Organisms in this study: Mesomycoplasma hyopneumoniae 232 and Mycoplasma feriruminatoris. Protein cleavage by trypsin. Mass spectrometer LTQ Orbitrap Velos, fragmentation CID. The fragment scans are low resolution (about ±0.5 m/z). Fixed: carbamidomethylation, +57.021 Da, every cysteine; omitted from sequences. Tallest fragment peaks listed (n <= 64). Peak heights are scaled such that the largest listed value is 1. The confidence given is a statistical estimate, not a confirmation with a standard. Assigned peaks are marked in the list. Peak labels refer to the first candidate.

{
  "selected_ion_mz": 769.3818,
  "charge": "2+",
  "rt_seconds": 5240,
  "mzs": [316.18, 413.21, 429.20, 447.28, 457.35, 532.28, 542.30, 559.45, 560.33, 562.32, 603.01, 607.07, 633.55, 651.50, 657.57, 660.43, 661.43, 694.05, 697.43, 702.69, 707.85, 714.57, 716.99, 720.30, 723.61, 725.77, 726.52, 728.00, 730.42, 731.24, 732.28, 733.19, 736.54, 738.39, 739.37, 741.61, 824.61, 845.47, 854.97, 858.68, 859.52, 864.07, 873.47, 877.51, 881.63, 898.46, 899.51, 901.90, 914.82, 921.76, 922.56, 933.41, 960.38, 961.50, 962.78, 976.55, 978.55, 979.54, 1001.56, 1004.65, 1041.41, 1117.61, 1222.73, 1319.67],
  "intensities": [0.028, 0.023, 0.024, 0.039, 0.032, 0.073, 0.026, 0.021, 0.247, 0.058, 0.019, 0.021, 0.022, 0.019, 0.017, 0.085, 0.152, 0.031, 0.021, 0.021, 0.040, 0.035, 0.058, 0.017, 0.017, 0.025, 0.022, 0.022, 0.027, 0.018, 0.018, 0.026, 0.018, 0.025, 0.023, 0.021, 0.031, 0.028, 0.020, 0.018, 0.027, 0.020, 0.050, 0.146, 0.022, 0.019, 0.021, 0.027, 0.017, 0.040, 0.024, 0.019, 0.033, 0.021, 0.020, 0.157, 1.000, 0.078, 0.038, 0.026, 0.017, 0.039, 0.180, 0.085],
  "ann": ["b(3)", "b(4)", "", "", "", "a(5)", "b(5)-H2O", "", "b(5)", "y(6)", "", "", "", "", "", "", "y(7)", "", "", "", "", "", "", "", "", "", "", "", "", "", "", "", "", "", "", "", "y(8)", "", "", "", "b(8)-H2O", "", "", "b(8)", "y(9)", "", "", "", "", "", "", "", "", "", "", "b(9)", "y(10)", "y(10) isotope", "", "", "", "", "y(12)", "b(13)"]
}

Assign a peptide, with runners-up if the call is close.
SDIPFPGYVGTNAIS
Confidence: 0.99

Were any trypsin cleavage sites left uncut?
There are none.

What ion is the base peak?
The peak at m/z 978.55 comes from y(10), that is, the last 10 residues (PGYVGTNAIS), charge 1+.

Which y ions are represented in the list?
y6, y7, y8, y9, y10 and y12.

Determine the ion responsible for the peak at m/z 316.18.
m/z 316.18 corresponds to b(3), i.e. the first 3 residues (SDI), charge 1+.